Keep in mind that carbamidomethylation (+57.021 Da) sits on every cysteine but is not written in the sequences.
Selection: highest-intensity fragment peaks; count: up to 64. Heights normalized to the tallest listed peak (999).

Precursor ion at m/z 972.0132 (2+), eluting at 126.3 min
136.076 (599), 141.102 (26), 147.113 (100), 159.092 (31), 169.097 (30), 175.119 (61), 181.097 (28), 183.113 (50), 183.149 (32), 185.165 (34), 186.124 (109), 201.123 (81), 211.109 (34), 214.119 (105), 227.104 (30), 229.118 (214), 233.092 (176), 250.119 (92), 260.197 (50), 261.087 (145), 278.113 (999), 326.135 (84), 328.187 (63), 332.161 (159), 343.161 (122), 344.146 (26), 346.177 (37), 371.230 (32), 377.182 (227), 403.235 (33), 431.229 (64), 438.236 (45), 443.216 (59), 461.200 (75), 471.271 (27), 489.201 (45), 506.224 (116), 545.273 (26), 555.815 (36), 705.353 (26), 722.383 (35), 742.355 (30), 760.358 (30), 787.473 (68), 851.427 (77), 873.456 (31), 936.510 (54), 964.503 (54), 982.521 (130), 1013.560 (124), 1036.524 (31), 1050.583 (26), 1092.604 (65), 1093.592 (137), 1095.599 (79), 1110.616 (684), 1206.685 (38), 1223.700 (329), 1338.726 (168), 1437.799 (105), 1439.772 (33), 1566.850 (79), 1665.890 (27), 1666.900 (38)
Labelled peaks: 147.113: y1, 260.197: y2, 787.473: y6, 1013.560: y8, 1110.616: y9, 555.815: y9++, 1223.700: y10, 1338.726: y11, 1437.799: y12, 1566.850: y13, 1665.890: y14, 278.113: b2, 377.182: b3, 506.224: b4, 371.230: y3-H2O, 1092.604: y9-H2O, 1093.592: y9-NH3, 1206.685: y10-NH3, 261.087: b2-NH3, 489.201: b4-NH3, 250.119: a2, 186.124: NV-CO internal, 201.123: VE-CO internal, 211.109: VE-H2O internal, 214.119: NV internal, 227.104: PE internal, 229.118: VE internal, 326.135: EVD-H2O internal, 328.187: VEV internal, 343.161: NVE internal, 344.146: EVD internal, 443.216: VEVD internal, 722.383: PPERLE internal, 136.076: Imm-Y, 1666.900: y14 isotope
Best match: YNVEVDLPPERLEELK
Confidence: confident
Close rivals: none close
Mods: none; Formula: C87H139N21O29; Calculated mass: 1942.0048 Da; Precursor error: +3.6 ppm; Matched intensity: 77%; Bonds covered: 10 of 15; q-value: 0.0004; Taxon: Chlamydomonas reinhardtii; Measured neutral mass: 1942.012 Da

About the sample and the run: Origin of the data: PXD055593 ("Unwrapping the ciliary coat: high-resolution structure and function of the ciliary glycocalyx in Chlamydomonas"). Sample organism: Chlamydomonas reinhardtii. Experimental condition: strain: M32; genotype: wild type; material: isolated cilia. Digestion enzyme: trypsin. The instrument was Q Exactive HF, and the fragmentation method was HCD.